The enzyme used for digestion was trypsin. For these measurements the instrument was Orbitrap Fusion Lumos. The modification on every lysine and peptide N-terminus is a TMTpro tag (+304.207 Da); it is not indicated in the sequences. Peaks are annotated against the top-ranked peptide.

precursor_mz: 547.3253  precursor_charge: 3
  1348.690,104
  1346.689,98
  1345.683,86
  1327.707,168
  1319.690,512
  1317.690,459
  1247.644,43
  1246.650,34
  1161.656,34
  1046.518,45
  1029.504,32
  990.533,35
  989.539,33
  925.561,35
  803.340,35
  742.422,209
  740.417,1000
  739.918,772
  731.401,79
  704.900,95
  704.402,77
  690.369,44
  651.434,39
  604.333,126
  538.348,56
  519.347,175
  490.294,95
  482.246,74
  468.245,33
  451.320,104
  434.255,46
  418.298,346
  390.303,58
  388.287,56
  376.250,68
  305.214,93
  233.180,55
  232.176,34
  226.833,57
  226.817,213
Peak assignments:
- intact tag, 305.21
- b1+, 376.25
- y1+, 451.32
- b2+, 490.29
- y5+, 925.56
What it could be:
* ANPQPELLK, carrying a sodium ion in place of a proton (+21.982 Da) at an undetermined site: 30%
* none of these: 70%
Observed mass: 1638.954 Da